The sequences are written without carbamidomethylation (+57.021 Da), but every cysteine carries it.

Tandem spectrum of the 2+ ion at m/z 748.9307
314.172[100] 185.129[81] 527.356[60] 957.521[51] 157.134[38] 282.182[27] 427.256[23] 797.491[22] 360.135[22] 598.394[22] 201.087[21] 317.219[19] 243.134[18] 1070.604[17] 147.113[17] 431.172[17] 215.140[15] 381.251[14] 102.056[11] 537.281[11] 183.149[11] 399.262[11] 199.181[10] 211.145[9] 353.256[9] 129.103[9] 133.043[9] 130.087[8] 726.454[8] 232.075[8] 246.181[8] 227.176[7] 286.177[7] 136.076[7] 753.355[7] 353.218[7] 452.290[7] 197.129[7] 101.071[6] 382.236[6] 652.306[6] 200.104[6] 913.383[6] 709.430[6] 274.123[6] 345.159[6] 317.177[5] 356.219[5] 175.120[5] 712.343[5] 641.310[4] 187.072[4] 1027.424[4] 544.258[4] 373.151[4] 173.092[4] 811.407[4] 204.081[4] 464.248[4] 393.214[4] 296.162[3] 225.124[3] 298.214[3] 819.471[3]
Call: LAELICAQAPIAVK 99%
Modified residues: only the fixed ones
Monoisotopic mass: 1495.8432 Da
Mass error: +2.4 ppm
Bond coverage: 11 of 13
Measured neutral mass: 1495.847 Da
Order not fixed by the main ion series: L1-A2, P10-I11
Marked peaks: immonium Q at 101.071 | immonium E at 102.056 | y1-H2O at 129.103 | y1-NH3 at 130.087 | immonium C(cam) at 133.043 | y1 at 147.113 | a2 at 157.134 | int(AE-CO) at 173.092 | int(PI-CO) at 183.149 | b2 at 185.129 | int(LI-CO) at 199.181 | int(AQ) at 200.104 | int(AE) at 201.087 | int(CA-CO) at 204.081 | int(PI) at 211.145 | int(EL-CO) at 215.140 | int(EL-H2O) at 225.124 | int(LI) at 227.176 | int(CA) at 232.075 | int(EL) at 243.134 | y2 at 246.181 | int(IC) at 274.123 | int(API) at 282.182 | a3 at 286.177 | b3-H2O at 296.162 | b3 at 314.172 | y3 at 317.219 | int(ICA) at 345.159 | int(APIA) at 353.218 | int(ELI) at 356.219 | int(CAQ) at 360.135 | int(PIAV) at 381.251 | a4 at 399.262 | b4 at 427.256 | int(CAQA) at 431.172 | y5 at 527.356 | y6 at 598.394 | y7-NH3 at 709.430 | y7 at 726.454 | y8 at 797.491 | y9 at 957.521 | y10 at 1070.604

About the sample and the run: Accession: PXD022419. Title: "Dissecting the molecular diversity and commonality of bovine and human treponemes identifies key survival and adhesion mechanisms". Experimental condition: material: cell pellet. The proteins were cleaved with trypsin. Instrument | Q Exactive.